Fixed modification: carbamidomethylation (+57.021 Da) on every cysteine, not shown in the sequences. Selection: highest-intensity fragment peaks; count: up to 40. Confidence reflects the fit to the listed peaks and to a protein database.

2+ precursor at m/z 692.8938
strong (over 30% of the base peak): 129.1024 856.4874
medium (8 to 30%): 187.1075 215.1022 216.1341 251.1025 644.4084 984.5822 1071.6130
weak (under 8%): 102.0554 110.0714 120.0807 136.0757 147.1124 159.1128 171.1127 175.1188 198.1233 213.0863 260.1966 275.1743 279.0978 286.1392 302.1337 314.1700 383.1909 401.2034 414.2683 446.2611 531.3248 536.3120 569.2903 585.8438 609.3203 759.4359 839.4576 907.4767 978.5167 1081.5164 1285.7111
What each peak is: 175.1188 [y(1)], 531.3248 [y(5)], 644.4084 [y(6)], 759.4359 [y(7)], 856.4874 [y(8)], 984.5822 [y(9)], 1071.6130 [y(10)], 536.3120 [y(10)++], 585.8438 [y(11)++], 1285.7111 [y(12)], 215.1022 [b(2)], 314.1700 [b(3)], 401.2034 [b(4)], 839.4576 [y(8)-NH3], 383.1909 [b(4)-H2O], 609.3203 [b(6)-NH3], 187.1075 [a(2)], 198.1233 [SK-H2O internal], 213.0863 [PD internal], 216.1341 [SK internal], 302.1337 [DVS internal], 569.2903 [PDLTAA internal]
First choice: VDVSKPDLTAALR
Confidence in the match: 99%
Chemical formula: C60H105N17O20
Calculated monoisotopic mass: 1383.7722 Da
Bonds covered: 9 of 12
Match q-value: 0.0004
Protein: Vimentin (Vim, P31000)
Position in protein: 258-270

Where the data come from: This sample is of Rattus norvegicus origin. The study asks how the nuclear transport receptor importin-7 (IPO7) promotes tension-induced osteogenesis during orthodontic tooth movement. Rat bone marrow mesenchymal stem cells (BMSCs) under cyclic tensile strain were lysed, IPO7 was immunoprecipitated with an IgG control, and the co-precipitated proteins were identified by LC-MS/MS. Digest: trypsin. MS instrument: Q Exactive. The peak lists were processed by MaxQuant, which moves fragments of known charge to their 1+ m/z.